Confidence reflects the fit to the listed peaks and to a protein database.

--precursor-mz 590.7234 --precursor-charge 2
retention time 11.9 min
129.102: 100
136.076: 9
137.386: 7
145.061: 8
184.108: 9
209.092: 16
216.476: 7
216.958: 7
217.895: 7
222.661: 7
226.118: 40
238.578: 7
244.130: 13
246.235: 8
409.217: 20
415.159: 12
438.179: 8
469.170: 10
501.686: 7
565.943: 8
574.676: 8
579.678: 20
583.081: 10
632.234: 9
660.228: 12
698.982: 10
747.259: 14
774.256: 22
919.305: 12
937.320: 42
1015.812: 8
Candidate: DKYDEDHSGD
Estimated confidence: strong, 90%
Mods: none | Formula: C47H65N13O23 | Theoretical neutral mass: 1179.4316 Da | Mass error: +0.5 ppm | Intensity explained: 34% | Order not fixed by the main ion series: D1-K2, D4-D6, H7-D10
Ions assigned: 136.08 immonium Y; 226.12 b2-H2O; 244.13 b2; 415.16 y4; 469.17 y8(2+); 774.26 y7; 919.31 y8-H2O; 937.32 y8

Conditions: Peptides were generated by digestion with Asp-N. Instrument and fragmentation method: Orbitrap Exploris 480, HCD.